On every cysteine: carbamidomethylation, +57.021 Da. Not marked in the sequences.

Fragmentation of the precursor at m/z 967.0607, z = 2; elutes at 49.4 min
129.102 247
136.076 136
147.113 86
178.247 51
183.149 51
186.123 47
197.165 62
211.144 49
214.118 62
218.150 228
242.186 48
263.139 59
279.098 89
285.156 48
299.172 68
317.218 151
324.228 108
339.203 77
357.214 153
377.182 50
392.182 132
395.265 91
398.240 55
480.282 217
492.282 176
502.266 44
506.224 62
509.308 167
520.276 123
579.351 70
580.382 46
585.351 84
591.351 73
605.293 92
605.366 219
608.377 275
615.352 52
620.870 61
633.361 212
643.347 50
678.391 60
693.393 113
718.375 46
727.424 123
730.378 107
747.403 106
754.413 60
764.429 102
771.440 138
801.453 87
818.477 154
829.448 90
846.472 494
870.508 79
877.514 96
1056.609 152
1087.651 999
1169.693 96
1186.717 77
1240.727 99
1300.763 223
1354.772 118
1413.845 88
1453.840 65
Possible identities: {"KLDYINVPILANVYVAK": "99%"}
Elemental formula: C92H149N21O24 | Precursor mass error: -0.8 ppm | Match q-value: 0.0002 | Cleavage: one end was not made by the enzyme
Fragment assignments: 129.102: y1-H2O | 136.076: Y immonium | 147.113: y1 | 183.149: int PI-CO | 186.123: int NV-CO | 211.144: int PI | 214.118: int NV | 218.150: y2 | 242.186: b2 | 263.139: int VY | 279.098: int DY | 285.156: int ANV | 299.172: int LAN | 317.218: y3 | 324.228: int PIL | 339.203: b3-H2O | 357.214: b3 | 377.182: int NVY | 392.182: int LDY | 395.265: int PILA | 398.240: int LANV | 480.282: y4 | 492.282: a4 | 502.266: b4-H2O | 506.224: int DYIN | 509.308: int PILAN | 520.276: b4 | 579.351: y5 | 585.351: b10(2+) | 605.366: a5 | 608.377: int PILANV | 615.352: b5-H2O | 620.870: b11(2+) | 633.361: b5 | 693.393: y6 | 727.424: b13(2+) | 730.378: b6-NH3 | 747.403: b6 | 764.429: y7 | 818.477: a7 | 829.448: b7-NH3 | 846.472: b7 | 877.514: y8 | 1056.609: b9 | 1087.651: y10 | 1169.693: b10 | 1186.717: y11 | 1240.727: b11 | 1300.763: y12 | 1354.772: b12 | 1413.845: y13 | 1453.840: b13

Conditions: Organism: Prevotella intermedia ATCC 25611 = DSM 20706. Experimental condition: strain: ATCC 25611. Peptides were generated by digestion with trypsin. Which instrument? Orbitrap Fusion Lumos.